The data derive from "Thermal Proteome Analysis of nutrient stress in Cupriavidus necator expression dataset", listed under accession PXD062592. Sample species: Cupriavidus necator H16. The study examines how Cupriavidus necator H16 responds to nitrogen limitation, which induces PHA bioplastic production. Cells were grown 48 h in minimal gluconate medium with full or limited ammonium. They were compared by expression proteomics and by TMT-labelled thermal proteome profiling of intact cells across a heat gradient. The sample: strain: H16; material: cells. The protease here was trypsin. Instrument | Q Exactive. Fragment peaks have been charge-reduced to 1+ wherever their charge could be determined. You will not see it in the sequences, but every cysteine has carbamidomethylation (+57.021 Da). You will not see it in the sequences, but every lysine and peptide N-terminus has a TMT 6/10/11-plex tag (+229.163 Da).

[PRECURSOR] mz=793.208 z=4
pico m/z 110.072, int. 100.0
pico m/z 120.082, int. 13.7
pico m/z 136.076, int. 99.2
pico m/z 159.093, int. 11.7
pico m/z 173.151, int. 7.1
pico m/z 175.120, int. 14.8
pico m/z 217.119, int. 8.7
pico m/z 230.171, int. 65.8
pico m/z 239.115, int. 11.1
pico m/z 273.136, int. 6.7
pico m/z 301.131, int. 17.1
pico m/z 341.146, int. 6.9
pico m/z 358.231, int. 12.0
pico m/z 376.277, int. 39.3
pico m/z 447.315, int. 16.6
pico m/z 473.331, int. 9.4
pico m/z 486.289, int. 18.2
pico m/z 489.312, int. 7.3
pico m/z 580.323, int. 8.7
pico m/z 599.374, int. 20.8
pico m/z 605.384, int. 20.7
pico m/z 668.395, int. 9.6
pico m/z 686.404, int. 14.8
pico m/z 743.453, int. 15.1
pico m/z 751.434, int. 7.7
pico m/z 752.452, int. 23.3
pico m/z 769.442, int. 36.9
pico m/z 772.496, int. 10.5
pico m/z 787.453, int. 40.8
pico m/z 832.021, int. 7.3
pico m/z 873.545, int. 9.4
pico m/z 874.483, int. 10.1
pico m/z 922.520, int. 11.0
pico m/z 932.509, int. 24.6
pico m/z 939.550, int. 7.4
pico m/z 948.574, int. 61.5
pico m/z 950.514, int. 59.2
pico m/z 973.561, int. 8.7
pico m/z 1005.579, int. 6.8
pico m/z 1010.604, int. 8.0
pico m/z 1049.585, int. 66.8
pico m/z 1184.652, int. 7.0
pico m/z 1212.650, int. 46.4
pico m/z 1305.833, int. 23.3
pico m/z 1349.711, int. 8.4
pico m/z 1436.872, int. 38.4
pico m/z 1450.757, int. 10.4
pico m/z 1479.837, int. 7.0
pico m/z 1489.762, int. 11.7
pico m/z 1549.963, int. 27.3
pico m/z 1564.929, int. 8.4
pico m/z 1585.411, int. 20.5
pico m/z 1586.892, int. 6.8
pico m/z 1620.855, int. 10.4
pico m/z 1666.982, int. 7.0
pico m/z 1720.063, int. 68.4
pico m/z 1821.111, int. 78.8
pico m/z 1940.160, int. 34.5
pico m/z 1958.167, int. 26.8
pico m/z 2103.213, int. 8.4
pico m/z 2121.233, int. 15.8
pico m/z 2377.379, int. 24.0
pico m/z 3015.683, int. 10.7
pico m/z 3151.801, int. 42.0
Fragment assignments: y_1 (376.277) | y_2 (447.315) | y_4 (605.384) | y_5 (752.452) | y_7 (948.574) | y_8 (1305.833) | y_9 (1436.872) | y_10 (1549.963) | y_11++ (832.021) | y_12 (1720.063) | y_13 (1821.111) | y_14 (1958.167) | y_15 (2121.233) | b_1 (358.231) | b_2 (486.289) | b_3 (599.374) | b_4 (686.404) | b_5 (787.453) | b_6 (950.514) | b_7 (1049.585) | b_8 (1212.650) | b_9 (1349.711) | b_10 (1450.757) | b_12 (1620.855) | y_14-H2O (1940.160) | y_15-H2O (2103.213) | b_4-H2O (668.395) | b_5-H2O (769.442) | b_6-H2O (932.509) | b_11-H2O (1489.762) | a_6 (922.520) | a_8 (1184.652) | p++ (1585.411) | internal HT (239.115) | internal YH-CO (273.136) | internal YH (301.131) | imm H (110.072) | imm F (120.082) | imm Y (136.076) | tag ion (230.171)
Leading candidate: QQLSTYVYHTGLIMKPVFSAAK
Probability: 0.99
Close rivals: n/a
Modifications: only the fixed ones | Theoretical neutral mass: 3168.7978 Da | Matched intensity: 82% | Protein: Malic enzyme (NADP) (maeB, Q0KCX7) | Residues: 433-454